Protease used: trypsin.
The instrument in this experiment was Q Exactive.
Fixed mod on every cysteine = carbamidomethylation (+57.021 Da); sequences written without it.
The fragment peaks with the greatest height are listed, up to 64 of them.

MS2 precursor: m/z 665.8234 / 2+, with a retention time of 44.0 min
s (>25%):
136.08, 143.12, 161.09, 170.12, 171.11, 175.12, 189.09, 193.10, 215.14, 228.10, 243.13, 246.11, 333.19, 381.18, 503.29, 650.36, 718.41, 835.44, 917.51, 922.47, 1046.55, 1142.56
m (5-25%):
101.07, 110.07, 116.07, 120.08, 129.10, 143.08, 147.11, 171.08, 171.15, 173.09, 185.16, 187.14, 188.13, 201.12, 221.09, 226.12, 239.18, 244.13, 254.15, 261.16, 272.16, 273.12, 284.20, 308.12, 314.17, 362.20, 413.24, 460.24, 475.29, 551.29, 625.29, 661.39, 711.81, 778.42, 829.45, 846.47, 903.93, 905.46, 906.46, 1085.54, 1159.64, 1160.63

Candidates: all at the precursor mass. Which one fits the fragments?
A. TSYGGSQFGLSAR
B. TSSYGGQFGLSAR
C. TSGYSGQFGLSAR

TSGYSGQFGLSAR, choice C. For the b and y ions, the match counts are 8 for A, 8 for B and 11 for C.

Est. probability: 99%
Fragment matches: 101.07 is imm Q, 120.08 is imm F, 136.08 is imm Y, 143.12 is int. GL-CO, 161.09 is a2, 171.08 is b2-H2O, 171.11 is int. GL, 175.12 is y1, 189.09 is b2, 193.10 is int. GY-CO, 201.12 is int. LS, 221.09 is int. GY, 228.10 is b3-H2O, 246.11 is b3, 254.15 is int. LSA-H2O, 272.16 is int. LSA, 273.12 is int. SGQ, 308.12 is int. SGY, 333.19 is y3, 503.29 is y5, 650.36 is y6, 778.42 is y7, 835.44 is y8, 905.46 is y9-NH3, 906.46 is y9-NH3 M+1, 922.47 is y9, 1085.54 is y10, 1142.56 is y11